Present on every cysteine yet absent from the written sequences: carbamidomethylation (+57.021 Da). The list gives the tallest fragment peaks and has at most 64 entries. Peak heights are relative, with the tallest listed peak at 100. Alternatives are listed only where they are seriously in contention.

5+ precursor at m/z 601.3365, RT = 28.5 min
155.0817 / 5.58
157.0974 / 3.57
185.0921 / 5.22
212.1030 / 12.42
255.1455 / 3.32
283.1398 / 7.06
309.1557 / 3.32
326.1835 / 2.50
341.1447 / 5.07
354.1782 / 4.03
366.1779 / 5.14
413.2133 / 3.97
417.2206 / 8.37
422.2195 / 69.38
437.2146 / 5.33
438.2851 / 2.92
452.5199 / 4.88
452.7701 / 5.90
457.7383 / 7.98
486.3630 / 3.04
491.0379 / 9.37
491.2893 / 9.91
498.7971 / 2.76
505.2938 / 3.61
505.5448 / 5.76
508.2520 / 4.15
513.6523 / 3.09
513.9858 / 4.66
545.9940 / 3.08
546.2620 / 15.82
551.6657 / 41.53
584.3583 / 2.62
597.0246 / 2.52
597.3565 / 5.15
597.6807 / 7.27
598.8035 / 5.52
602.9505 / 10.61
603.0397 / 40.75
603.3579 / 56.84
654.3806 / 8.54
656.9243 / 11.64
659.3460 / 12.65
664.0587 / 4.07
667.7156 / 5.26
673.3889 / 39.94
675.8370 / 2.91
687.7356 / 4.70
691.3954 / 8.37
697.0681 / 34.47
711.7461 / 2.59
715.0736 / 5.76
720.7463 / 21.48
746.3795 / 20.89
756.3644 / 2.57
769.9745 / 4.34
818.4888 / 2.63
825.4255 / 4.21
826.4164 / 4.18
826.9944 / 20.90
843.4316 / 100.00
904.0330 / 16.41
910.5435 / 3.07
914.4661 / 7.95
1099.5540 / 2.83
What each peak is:
155.0817: int(PG)
157.0974: int(PS-CO)
185.0921: int(PS)
212.1030: int(NP)
283.1398: int(PGGA)
309.1557: int(PGPG)
341.1447: int(PEN)
354.1782: int(PGGAA)
366.1779: int(NPGP)
413.2133: y7-H2O²⁺
417.2206: y3
422.2195: y7²⁺
437.2146: int(PGPGGA)
438.2851: b10³⁺
457.7383: y8²⁺
513.6523: b12³⁺
513.9858: b12³⁺ 13C
546.2620: y4
551.6657: b13³⁺
598.8035: y12²⁺
654.3806: b17³⁺
656.9243: b10²⁺
659.3460: y5
673.3889: b18³⁺
675.8370: y14²⁺
697.0681: b19³⁺
720.7463: b20³⁺
746.3795: y6
769.9745: b12²⁺
818.4888: b13-NH3²⁺
825.4255: y7-H2O
826.9944: b13²⁺
843.4316: y7
904.0330: b15²⁺
914.4661: y8
1099.5540: y11
Sequence: RKKKKKHHLQPENPGPGGAAPSLEQNR, probability 99%
Mods: none
Monoisotopic mass: 3001.6435 Da
Error: +0.9 ppm
Bond coverage: 13 of 26
Protein's organism: Homo sapiens
Stretches of unproven order: R1-Q10, P11-E12, P14-G15, Q25-R27

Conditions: This sample is of Homo sapiens origin. Experimental condition: extract: K-GG peptide immunoprecipitation. Proteolysis was carried out with trypsin. These are HCD spectra.